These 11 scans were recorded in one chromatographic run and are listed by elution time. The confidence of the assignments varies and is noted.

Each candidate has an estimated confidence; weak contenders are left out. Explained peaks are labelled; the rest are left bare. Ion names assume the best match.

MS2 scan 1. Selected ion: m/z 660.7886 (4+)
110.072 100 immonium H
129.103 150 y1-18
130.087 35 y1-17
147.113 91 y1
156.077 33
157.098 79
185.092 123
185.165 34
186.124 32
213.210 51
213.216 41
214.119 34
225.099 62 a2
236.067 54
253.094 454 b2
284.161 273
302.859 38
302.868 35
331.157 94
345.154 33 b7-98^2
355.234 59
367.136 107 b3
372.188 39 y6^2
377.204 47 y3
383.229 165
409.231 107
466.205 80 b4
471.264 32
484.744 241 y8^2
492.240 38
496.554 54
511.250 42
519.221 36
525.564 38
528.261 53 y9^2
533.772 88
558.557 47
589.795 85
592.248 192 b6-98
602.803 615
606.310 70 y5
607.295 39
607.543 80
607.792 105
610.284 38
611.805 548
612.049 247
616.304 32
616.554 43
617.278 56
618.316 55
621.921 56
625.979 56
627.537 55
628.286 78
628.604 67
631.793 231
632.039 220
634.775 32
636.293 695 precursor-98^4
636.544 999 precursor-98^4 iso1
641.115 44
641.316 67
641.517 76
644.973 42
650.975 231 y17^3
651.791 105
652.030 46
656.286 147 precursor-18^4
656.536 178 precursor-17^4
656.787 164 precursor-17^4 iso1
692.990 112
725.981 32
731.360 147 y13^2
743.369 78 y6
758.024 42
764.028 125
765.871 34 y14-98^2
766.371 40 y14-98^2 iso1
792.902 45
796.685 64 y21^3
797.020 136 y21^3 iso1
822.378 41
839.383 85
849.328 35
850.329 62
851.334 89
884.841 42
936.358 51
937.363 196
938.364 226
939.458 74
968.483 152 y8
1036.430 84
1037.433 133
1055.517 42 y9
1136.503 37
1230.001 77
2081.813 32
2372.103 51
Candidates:
  DHNVGS[Phospho]PPKS[Phospho]PTHASPQHTQTEK (98%)
Species: Homo sapiens

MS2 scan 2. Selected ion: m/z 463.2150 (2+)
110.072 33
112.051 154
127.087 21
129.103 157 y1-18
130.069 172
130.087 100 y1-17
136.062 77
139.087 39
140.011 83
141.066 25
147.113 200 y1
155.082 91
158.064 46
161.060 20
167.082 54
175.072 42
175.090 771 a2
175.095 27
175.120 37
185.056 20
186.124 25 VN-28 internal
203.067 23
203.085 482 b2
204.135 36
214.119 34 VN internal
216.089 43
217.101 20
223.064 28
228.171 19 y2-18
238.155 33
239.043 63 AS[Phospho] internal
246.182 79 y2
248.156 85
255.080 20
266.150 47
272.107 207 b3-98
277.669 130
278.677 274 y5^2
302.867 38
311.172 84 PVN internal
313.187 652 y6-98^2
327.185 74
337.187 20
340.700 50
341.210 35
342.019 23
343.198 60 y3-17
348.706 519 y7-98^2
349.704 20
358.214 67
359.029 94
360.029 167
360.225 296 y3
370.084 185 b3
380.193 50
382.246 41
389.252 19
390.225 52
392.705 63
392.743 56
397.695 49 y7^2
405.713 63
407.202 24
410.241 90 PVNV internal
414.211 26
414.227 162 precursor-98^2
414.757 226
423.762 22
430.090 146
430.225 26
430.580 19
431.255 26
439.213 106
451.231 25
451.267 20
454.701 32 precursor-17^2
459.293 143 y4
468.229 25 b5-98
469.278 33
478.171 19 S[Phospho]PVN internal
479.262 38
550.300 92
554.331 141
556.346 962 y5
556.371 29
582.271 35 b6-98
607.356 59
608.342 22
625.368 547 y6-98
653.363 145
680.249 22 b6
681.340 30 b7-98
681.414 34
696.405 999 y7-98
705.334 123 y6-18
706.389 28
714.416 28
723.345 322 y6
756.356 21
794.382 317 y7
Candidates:
  MAS[Phospho]PVNVK (99%)
Species: Homo sapiens

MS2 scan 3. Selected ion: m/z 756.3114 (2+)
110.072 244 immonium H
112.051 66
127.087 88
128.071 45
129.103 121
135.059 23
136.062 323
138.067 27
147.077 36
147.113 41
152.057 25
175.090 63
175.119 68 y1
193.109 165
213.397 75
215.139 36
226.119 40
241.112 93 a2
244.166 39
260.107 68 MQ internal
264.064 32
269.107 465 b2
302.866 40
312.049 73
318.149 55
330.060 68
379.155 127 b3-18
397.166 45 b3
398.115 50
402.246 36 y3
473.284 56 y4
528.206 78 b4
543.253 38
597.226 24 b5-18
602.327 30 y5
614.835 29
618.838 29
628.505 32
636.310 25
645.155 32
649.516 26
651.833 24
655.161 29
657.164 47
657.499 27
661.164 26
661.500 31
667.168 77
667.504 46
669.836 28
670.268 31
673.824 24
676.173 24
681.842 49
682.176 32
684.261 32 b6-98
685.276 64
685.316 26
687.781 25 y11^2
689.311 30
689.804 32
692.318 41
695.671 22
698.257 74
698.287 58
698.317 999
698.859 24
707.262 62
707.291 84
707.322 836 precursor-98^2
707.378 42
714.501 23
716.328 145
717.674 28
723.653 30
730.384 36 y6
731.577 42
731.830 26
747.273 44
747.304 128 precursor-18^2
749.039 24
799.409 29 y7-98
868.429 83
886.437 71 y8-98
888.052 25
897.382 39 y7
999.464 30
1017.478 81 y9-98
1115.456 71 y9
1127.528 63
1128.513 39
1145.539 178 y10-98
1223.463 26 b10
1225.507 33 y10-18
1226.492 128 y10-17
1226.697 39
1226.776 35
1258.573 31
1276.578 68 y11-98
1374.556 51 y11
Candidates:
  HMQMSS[Phospho]QEALNR (90%)
  HMQMS[Phospho]SQEALNR (5%)
Species: Homo sapiens

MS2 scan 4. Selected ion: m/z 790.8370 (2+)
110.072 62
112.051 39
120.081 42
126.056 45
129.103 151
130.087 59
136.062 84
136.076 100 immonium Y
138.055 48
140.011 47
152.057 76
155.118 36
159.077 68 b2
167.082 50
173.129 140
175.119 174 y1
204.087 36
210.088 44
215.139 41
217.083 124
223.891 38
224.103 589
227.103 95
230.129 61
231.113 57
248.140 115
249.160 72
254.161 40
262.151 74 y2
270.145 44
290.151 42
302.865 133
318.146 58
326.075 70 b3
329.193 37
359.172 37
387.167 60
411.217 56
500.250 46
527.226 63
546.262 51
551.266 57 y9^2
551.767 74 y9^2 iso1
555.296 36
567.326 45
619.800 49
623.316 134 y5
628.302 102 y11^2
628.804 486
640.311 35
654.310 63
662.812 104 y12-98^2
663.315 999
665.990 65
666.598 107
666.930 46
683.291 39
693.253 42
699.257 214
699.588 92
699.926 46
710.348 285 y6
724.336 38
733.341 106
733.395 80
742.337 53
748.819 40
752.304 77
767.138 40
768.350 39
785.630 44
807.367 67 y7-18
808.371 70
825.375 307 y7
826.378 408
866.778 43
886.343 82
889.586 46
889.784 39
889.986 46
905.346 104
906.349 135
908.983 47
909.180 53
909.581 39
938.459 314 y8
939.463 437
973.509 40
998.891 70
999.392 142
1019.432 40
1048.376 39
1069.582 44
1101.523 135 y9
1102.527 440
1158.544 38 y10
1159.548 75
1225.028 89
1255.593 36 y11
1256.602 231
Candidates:
  ASS[Phospho]PGYIDSPTYSR (98%)
Species: Homo sapiens

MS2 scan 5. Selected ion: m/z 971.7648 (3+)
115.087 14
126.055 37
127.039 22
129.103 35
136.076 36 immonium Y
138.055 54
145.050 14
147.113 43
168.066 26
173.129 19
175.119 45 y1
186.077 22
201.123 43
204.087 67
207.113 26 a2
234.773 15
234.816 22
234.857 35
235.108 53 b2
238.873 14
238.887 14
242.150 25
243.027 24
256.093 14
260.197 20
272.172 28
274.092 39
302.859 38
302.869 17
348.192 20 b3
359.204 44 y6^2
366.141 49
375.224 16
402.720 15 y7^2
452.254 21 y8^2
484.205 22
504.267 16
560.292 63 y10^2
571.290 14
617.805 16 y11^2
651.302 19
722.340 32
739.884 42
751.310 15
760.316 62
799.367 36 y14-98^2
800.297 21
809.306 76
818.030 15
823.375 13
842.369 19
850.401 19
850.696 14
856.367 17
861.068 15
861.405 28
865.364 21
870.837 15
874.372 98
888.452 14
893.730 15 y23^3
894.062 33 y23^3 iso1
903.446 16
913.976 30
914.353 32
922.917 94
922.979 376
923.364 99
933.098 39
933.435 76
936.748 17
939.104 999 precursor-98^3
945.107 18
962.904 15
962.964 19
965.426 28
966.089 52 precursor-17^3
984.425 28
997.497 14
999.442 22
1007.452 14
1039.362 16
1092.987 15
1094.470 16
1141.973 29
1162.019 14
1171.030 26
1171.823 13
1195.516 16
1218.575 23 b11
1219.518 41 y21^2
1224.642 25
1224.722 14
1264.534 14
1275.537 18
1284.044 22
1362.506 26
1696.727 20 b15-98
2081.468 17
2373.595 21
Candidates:
  AYLQGVAEDRDYMS[Phospho]DSEVSSTRPTR (90%)
Species: Homo sapiens

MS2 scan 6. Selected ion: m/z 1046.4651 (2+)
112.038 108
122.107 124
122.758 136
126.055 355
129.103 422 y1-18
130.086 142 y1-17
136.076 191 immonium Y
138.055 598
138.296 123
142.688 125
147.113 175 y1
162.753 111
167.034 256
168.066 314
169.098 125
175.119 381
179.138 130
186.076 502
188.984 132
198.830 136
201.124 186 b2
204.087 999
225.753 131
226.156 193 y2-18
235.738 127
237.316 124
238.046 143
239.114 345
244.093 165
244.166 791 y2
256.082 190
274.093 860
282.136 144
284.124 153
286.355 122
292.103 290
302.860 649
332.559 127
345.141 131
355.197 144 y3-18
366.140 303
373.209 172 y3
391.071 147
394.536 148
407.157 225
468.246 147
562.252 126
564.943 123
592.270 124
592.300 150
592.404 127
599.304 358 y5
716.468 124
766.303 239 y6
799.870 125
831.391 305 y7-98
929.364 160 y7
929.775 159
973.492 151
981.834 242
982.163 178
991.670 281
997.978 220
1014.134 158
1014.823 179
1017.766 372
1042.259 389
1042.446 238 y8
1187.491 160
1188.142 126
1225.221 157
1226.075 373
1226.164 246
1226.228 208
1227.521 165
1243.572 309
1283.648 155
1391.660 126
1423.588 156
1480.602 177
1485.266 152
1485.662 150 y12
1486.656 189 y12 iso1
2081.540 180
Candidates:
  VTNEYNESLLYS[Phospho]PEEPK (99%)
Species: Homo sapiens

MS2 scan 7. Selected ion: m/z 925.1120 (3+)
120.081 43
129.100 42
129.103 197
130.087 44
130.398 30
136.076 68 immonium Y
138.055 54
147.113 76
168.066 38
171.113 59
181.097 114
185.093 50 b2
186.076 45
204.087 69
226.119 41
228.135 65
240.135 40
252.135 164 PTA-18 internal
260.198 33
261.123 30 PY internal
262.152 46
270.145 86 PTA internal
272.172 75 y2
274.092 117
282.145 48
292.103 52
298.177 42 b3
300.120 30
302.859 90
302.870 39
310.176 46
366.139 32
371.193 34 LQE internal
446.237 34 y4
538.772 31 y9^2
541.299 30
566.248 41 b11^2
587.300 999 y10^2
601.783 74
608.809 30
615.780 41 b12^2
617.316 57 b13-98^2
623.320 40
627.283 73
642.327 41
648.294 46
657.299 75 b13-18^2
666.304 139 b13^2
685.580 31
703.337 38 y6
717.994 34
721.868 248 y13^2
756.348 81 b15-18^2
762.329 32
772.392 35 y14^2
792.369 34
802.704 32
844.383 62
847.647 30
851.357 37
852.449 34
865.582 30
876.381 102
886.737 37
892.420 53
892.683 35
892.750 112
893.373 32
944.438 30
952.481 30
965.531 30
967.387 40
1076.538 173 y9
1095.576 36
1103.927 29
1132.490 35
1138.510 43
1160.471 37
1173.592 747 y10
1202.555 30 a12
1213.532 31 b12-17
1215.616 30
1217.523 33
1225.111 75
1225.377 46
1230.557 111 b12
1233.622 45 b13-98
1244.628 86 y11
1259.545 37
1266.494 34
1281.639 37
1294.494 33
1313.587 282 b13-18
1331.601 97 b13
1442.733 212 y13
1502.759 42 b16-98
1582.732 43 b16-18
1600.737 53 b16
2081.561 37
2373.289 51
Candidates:
  SPLLS[Phospho]ASHSGNVTPTAPPYLQESSPR (30%)
  SPLLSAS[Phospho]HSGNVTPTAPPYLQESSPR (30%)
  SPLLSASHS[Phospho]GNVTPTAPPYLQESSPR (25%)
Species: Homo sapiens

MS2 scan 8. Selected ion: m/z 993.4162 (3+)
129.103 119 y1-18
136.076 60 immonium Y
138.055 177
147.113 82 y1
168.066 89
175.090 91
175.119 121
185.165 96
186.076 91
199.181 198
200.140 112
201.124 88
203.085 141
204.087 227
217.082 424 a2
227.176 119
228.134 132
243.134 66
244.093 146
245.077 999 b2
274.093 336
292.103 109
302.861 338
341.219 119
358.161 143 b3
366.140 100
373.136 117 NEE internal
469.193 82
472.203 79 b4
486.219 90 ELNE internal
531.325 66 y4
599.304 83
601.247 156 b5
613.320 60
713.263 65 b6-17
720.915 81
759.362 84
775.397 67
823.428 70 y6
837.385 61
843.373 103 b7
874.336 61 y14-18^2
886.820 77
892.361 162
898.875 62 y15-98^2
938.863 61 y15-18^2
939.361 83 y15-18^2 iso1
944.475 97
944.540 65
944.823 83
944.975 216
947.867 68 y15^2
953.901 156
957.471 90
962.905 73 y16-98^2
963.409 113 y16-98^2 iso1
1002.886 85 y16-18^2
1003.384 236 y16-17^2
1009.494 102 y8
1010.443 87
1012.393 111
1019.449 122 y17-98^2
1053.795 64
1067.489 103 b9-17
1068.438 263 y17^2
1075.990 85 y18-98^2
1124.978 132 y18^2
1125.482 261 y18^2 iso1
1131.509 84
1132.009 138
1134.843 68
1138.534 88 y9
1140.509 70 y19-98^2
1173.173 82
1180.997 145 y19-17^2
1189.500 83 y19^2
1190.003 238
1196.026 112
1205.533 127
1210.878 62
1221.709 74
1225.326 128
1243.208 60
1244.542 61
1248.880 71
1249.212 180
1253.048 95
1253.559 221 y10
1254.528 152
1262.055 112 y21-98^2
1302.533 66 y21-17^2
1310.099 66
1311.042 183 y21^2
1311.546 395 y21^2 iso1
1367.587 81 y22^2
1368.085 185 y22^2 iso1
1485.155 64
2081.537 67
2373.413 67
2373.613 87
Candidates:
  DELNEELIQEES[Phospho]SEDEGEYEEVRK (55%)
  DELNEELIQEESS[Phospho]EDEGEYEEVRK (45%)
Species: Homo sapiens

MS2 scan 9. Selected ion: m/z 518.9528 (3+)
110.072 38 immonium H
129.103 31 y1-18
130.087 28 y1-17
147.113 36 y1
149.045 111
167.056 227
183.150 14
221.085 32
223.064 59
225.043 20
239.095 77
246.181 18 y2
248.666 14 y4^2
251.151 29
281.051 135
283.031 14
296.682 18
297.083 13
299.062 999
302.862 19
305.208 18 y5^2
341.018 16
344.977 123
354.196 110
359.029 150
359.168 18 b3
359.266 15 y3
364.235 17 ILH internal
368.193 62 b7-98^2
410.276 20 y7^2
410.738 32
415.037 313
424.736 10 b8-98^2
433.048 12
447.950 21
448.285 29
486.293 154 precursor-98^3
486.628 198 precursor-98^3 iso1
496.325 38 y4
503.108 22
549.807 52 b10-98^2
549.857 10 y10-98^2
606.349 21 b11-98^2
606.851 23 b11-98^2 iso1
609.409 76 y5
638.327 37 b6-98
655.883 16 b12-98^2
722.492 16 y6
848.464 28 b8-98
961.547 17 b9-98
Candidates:
  DSRPLS[Phospho]PILHIVK (99%)
Species: Homo sapiens

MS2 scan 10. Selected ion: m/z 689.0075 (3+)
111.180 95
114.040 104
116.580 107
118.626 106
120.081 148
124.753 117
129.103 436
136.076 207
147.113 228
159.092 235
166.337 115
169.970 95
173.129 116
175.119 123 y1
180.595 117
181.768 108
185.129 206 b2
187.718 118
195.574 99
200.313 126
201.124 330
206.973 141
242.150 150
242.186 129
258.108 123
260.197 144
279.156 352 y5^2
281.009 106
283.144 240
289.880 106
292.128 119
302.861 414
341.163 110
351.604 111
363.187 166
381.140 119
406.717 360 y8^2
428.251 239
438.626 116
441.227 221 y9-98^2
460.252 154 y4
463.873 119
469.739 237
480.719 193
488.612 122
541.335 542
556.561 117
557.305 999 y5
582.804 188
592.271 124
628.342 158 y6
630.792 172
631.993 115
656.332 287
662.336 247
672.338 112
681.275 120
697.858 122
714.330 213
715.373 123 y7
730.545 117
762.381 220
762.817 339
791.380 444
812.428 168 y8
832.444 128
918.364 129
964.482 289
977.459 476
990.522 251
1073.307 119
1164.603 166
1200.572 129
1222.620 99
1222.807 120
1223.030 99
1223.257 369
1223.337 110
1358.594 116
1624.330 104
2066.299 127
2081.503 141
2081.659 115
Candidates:
  LAIQEMVSLTS[Phospho]PSAPPTSR (80%)
  LAIQEMVS[Phospho]LTSPSAPPTSR (5%)

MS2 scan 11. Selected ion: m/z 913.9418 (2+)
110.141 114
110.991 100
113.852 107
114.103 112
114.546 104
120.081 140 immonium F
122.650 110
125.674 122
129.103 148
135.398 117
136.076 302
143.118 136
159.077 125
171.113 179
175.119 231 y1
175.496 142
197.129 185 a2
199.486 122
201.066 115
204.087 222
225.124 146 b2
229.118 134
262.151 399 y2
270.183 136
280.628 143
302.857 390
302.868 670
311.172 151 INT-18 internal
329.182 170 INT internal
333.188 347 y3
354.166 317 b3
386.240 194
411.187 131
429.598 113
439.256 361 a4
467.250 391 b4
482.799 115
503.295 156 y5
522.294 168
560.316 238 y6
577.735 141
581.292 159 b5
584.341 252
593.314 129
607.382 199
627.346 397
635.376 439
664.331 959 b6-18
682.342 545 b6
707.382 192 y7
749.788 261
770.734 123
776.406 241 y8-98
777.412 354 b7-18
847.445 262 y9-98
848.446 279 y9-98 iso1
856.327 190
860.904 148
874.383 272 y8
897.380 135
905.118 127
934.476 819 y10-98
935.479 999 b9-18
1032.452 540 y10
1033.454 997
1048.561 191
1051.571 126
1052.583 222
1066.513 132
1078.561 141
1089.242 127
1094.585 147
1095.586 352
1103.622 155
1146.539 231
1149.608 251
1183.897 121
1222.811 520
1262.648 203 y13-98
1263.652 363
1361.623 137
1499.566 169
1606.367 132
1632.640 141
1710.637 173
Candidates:
  [Gln->pyro-Glu]-QIEINTISAS[Phospho]FGGLASR (99%)
Species: Homo sapiens

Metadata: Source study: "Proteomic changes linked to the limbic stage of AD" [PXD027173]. The material is from Homo sapiens. Experimental condition: material: brain tissue, entorhinal cortex; clinical group: Alzheimer's disease (Braak stage III-IV); extract: Fe(III)-IMAC phosphopeptide enrichment. Digestion: trypsin. Setup: Q Exactive HF, HCD.